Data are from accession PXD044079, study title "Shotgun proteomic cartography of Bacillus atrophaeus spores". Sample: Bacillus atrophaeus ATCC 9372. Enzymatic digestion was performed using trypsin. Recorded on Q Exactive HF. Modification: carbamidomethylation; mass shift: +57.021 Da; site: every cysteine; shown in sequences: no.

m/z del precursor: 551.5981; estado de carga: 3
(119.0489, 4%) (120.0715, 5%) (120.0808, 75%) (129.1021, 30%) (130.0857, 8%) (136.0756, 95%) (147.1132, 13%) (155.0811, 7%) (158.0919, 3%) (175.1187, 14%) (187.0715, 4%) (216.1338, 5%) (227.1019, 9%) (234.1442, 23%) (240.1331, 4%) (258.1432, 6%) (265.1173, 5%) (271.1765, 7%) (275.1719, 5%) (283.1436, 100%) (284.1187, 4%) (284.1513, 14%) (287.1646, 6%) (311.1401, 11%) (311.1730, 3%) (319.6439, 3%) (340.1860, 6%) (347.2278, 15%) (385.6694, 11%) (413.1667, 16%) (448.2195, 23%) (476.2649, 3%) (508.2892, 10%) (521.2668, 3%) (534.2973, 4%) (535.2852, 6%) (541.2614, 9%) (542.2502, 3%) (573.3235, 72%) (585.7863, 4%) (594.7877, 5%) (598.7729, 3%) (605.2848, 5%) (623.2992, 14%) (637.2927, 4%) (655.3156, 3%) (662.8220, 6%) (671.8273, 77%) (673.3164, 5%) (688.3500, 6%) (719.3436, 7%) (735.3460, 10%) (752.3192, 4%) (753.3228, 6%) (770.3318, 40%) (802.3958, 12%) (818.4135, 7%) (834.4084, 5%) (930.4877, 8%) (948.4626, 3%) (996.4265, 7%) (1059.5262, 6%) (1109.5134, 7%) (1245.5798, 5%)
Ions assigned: 147.1132 is y1+ | 234.1442 is y2+ | 347.2278 is y3+ | 476.2649 is y4+ | 573.3235 is y5+ | 287.1646 is y5++ | 688.3500 is y6+ | 802.3958 is y7+ | 930.4877 is y8+ | 1059.5262 is y9+ | 594.7877 is y10++ | 1245.5798 is y11+ | 623.2992 is y11++ | 671.8273 is y12++ | 448.2195 is y12+++ | 311.1401 is b2+ | 129.1021 is y1-H2O+ | 130.0857 is y1-NH3+ | 216.1338 is y2-H2O+ | 521.2668 is y9-H2O++ | 585.7863 is y10-H2O++ | 662.8220 is y12-H2O++ | 283.1436 is a2+ | 155.0811 is internal-PG | 187.0715 is internal-GE | 227.1019 is internal-PE | 240.1331 is internal-EK-H2O | 258.1432 is internal-EK | 340.1860 is internal-PEL | 413.1667 is internal-PGEE | 541.2614 is internal-PGEEK | 120.0808 is Imm-F | 136.0756 is Imm-Y
Proposed peptide: FYPGEEKNDPELSK
Confidence: 0.99
Precursor mass error: -0.3 ppm
Protein match: Phosphoglycerate kinase (pgk, A0ABM5M189)
Location: 119-132
Protein's organism: Bacillus atrophaeus
Residues whose order the peaks leave open: F1-Y2